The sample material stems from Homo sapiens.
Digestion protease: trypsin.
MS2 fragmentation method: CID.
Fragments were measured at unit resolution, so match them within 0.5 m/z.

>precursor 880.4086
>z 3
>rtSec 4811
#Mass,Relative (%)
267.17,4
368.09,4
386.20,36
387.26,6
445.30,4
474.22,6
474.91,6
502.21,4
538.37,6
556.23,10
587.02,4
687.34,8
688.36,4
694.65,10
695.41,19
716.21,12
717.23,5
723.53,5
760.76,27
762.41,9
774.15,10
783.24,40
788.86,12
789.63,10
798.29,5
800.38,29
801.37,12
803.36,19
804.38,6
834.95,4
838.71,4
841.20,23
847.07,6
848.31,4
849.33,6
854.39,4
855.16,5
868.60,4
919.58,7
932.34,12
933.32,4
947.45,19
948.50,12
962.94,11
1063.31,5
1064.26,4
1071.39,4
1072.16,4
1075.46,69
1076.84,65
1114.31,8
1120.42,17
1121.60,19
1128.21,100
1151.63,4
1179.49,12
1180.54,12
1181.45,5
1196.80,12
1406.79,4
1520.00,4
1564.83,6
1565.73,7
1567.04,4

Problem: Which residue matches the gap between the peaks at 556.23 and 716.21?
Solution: Observed difference: 159.98. Matching residue: cysteine (C) with carbamidomethylation. Residue mass: 160.03.

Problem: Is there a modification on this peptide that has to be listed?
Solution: Yep: a TMT 6/10/11-plex tag on the N-terminus, carbamidomethylation on C1 and carbamidomethylation on C16.

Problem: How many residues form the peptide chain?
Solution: Residue count: 21.

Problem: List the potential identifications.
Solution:
- [TMT6plex]-C[Carbamidomethyl]PEALFQPSFLGMESC[Carbamidomethyl]GIHET (confidence 99%)

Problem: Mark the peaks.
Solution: 386.20: y3, 556.23: y5, 716.21: y6, 803.36: y7, 932.34: y8, 1063.31: y9, 1120.42: y10, 783.24: y14 2+, 847.07: y15 2+, 1076.84: y19 2+, 687.34: b4, 800.38: b5, 947.45: b6, 1075.46: b7, 1406.79: b10, 760.76: b11 2+, 788.86: b12 2+, 854.39: b13 2+, 962.94: b15 2+, 368.09: y3-H2O, 387.26: y3 M+1, 688.36: b4 M+1, 717.23: y6 M+1, 801.37: b5 M+1, 804.38: y7 M+1, 933.32: y8 M+1, 948.50: b6 M+1, 1064.26: y9 M+1

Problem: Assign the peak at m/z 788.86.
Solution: The signal at m/z 788.86 is annotated b12 2+: the first 12 residues (CPEALFQPSFLG), charge 2+.